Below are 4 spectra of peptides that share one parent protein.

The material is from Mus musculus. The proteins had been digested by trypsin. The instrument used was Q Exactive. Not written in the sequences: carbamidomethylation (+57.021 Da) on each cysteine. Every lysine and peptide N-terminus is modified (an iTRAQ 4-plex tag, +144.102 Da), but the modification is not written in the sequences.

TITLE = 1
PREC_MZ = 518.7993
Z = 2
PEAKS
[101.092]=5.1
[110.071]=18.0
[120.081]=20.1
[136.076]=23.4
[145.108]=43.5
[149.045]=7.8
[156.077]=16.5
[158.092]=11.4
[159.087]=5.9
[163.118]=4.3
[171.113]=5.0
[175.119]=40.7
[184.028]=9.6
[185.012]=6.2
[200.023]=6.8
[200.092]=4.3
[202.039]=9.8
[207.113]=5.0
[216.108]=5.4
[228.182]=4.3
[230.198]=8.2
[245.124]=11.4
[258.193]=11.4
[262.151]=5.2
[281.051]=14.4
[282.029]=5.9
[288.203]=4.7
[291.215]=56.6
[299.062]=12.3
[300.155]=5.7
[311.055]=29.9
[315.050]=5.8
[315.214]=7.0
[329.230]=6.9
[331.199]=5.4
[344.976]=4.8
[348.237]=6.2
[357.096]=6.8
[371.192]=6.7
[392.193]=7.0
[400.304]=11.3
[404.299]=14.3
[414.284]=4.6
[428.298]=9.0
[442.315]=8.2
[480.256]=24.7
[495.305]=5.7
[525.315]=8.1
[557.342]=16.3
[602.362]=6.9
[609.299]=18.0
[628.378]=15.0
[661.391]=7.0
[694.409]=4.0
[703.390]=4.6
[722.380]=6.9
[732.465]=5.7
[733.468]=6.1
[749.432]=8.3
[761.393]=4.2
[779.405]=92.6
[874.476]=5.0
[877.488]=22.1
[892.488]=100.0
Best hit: IGIEAFSR
Estimated confidence: 0.99
Other candidates: -
Assignments: 175.119 -> y1+, 262.151 -> y2+, 480.256 -> y4+, 609.299 -> y5+, 722.380 -> y6+, 779.405 -> y7+, 258.193 -> b1+, 315.214 -> b2+, 428.298 -> b3+, 557.342 -> b4+, 628.378 -> b5+, 158.092 -> y1-NH3+, 245.124 -> y2-NH3+, 392.193 -> y3-NH3+, 761.393 -> y7-H2O+, 230.198 -> a1+, 400.304 -> a3+, 300.155 -> internal-GIE, 371.192 -> internal-GIEA, 120.081 -> imm. F, 145.108 -> whole tag

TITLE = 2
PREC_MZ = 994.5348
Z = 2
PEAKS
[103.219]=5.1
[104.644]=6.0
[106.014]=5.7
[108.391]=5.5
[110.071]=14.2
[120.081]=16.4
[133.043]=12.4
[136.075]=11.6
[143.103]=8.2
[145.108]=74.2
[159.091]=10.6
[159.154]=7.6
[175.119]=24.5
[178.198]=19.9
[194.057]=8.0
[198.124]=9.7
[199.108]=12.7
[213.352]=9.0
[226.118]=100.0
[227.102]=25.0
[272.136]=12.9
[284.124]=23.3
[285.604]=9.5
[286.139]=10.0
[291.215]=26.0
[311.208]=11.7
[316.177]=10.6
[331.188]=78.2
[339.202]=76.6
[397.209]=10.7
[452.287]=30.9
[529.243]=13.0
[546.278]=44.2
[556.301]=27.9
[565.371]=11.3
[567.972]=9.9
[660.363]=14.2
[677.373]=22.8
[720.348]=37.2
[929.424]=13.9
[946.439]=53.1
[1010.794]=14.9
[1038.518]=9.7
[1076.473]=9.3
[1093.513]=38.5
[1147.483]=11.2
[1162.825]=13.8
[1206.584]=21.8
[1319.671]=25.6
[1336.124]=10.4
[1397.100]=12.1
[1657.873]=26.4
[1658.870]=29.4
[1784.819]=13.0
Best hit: WPQILIFPEGLCTNR
Estimated confidence: 0.99
Other candidates: -
Assignments: 175.119 -> y1+, 720.348 -> y6+, 946.439 -> y8+, 1093.513 -> y9+, 1206.584 -> y10+, 1319.671 -> y11+, 1657.873 -> y14+, 331.188 -> b1+, 556.301 -> b3+, 272.136 -> y2-NH3+, 929.424 -> y8-NH3+, 1076.473 -> y9-NH3+, 284.124 -> internal-PEG, 339.202 -> internal-PQI, 397.209 -> internal-PEGL, 452.287 -> internal-PQIL, 565.371 -> internal-PQILI, 120.081 -> imm. F, 133.043 -> imm. C(cam), 159.091 -> imm. W, 145.108 -> whole tag, 1658.870 -> y14+ isotope

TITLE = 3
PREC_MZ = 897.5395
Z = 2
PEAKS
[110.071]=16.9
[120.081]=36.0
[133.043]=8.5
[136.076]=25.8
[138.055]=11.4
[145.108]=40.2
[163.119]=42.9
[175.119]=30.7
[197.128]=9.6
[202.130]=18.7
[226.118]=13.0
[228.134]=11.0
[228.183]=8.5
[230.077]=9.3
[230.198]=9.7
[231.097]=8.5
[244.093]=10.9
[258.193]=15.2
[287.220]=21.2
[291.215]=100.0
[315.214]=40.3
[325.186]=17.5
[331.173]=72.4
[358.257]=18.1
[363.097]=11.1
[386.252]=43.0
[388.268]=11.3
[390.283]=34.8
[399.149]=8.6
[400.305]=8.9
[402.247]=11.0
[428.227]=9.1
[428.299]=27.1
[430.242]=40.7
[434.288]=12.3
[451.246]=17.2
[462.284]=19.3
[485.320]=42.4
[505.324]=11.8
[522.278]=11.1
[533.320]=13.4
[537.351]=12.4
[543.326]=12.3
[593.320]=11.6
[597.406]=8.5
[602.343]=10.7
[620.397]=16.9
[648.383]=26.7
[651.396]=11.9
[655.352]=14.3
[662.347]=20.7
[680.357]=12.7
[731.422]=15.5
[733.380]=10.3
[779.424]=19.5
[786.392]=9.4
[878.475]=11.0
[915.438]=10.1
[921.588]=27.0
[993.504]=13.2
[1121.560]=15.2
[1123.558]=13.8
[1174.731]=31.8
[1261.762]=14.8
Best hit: LGAFSPGVPVQPVLLR
Estimated confidence: 0.99
Other candidates: -
Assignments: 175.119 -> y1+, 597.406 -> y5+, 921.588 -> y8+, 1174.731 -> y11+, 1261.762 -> y12+, 258.193 -> b1+, 315.214 -> b2+, 386.252 -> b3+, 533.320 -> b4+, 602.343 -> b5-H2O+, 230.198 -> a1+, 287.220 -> a2+, 358.257 -> a3+, 505.324 -> a4+, 325.186 -> internal-PVQ, 120.081 -> imm. F, 145.108 -> whole tag

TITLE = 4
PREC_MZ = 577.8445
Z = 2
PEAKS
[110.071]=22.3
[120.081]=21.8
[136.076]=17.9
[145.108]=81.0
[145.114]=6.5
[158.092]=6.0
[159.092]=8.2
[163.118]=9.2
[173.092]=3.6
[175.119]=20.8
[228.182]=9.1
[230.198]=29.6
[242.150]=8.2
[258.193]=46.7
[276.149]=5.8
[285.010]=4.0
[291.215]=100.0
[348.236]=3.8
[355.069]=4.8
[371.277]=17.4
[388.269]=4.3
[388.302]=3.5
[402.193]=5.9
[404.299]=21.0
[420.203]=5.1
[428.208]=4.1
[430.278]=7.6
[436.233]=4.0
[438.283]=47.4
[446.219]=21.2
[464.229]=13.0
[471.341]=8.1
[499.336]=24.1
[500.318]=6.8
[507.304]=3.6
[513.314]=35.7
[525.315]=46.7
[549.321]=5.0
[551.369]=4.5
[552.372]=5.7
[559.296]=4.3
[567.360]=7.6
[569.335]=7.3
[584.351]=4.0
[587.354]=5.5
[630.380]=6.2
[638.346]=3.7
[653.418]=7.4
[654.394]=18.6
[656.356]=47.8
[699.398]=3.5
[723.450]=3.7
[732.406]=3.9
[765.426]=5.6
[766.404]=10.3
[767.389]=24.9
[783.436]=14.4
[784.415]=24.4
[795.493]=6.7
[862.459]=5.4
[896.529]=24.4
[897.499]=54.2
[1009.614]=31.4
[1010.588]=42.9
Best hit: ILQMSFK
Estimated confidence: 0.99
Other candidates: -
Assignments: 291.215 -> y1+, 438.283 -> y2+, 525.315 -> y3+, 656.356 -> y4+, 784.415 -> y5+, 897.499 -> y6+, 258.193 -> b1+, 371.277 -> b2+, 499.336 -> b3+, 630.380 -> b4+, 507.304 -> y3-H2O+, 638.346 -> y4-H2O+, 766.404 -> y5-H2O+, 767.389 -> y5-NH3+, 699.398 -> b5-H2O+, 230.198 -> a1+, 471.341 -> a3+, 569.335 -> precursor-NH3++, 242.150 -> internal-LQ, 120.081 -> imm. F, 145.108 -> whole tag

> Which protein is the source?
Lysophosphatidylcholine acyltransferase 2B (Lpcat2b, Q9D5U0).

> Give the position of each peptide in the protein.
WPQILIFPEGLCTNR (208-222), LGAFSPGVPVQPVLLR (230-245), IGIEAFSR (375-382), ILQMSFK (428-434).

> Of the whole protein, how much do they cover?
Coverage 9% (46/516 residues).